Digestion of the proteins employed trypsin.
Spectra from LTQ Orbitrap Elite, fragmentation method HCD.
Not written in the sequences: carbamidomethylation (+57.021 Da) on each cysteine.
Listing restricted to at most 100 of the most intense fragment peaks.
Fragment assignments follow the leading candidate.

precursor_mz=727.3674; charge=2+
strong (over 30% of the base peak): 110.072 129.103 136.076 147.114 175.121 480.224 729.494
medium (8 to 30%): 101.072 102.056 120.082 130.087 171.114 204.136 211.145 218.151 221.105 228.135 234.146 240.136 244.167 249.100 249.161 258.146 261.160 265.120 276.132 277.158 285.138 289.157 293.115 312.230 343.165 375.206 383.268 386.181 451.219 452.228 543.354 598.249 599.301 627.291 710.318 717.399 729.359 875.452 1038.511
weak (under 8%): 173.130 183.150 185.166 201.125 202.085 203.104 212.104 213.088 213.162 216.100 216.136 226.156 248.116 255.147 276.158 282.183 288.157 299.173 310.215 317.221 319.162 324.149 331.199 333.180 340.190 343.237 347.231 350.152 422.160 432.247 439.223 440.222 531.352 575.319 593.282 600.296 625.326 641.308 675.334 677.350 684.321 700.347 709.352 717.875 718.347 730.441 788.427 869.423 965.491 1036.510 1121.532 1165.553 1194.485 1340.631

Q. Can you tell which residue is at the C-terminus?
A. Residue: lysine (K).

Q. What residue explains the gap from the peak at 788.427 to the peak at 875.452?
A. A residue mass of 87.032, that of serine (S), matches the observed gap of 87.025.

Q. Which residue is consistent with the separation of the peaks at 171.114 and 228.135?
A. The gap amounts to 57.021; the matching residue is glycine (G) at residue mass 57.021.

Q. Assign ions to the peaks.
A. 102.056 [E immonium]; 129.103 [y1-H2O]; 130.087 [y1-NH3]; 136.076 [Y immonium]; 147.114 [y1]; 171.114 [b2]; 226.156 [y2-H2O]; 228.135 [b3]; 244.167 [y2]; 331.199 [y3]; 432.247 [y4]; 675.334 [y6]; 788.427 [y7]; 875.452 [y8]; 1038.511 [y9]; 1340.631 [y13]

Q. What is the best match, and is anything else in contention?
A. IGGSTYSIENTSPK (prob. 0.99)

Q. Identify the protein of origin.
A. Probable kinetochore protein SPC25 (SPC25, Q59PT6), residues 190 to 203.

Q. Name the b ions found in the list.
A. b2 and b3.

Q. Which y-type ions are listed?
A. y1, y2, y3, y4, y6, y7, y8, y9 and y13.